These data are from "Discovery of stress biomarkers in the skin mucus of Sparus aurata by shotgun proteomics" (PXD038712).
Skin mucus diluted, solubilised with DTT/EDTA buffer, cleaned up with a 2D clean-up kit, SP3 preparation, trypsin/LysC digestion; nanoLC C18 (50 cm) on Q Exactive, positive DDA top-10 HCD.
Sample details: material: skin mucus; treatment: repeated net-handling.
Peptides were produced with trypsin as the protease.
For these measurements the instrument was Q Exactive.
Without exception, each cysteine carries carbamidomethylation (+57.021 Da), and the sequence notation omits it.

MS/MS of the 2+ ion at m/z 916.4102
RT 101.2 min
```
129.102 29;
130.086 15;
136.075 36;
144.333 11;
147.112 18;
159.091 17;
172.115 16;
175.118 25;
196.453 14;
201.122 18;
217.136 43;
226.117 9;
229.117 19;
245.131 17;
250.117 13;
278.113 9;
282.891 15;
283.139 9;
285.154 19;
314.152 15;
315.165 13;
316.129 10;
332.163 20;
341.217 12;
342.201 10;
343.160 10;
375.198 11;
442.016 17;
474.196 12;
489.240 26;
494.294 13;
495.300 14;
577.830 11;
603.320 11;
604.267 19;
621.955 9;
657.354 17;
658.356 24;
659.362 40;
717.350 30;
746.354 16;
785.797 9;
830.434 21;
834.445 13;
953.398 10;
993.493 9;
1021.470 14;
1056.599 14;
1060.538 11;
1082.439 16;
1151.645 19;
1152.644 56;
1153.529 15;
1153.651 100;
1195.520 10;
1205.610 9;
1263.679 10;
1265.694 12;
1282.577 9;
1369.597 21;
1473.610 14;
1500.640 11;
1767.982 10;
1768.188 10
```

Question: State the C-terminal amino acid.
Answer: Lysine, symbol K.

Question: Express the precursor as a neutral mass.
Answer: 1830.806 Da, calculated as (m/z − 1.00728) × 2.

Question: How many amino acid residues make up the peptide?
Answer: Peptide length = 16 residues.

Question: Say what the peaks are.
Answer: 147.112 (y1) | 375.198 (y4) | 489.240 (y5) | 604.267 (y6) | 717.350 (y7) | 830.434 (y8) | 993.493 (y9) | 1153.529 (y10) | 1282.577 (y11) | 1369.597 (y12) | 1500.640 (y13) | 245.131 (b2) | 332.163 (b3) | 129.102 (y1-H2O) | 130.086 (y1-NH3) | 314.152 (b3-H2O) | 217.136 (a2) | 342.201 (int ILD) | 343.160 (int LDN) | 136.075 (imm Y)

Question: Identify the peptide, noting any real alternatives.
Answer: MLSMSECYILDNGGNK
P(correct): 0.99

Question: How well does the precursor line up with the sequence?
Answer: Since the calculated m/z is 916.4048, the error works out to +5.9 ppm.

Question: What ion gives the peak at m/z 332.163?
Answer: At m/z 332.163: b3, corresponding to the first 3 residues (MLS), charge 1+.

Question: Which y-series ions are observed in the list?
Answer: y1, y4, y5, y6, y7, y8, y9, y10, y11, y12 and y13.

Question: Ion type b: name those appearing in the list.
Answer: b2 and b3.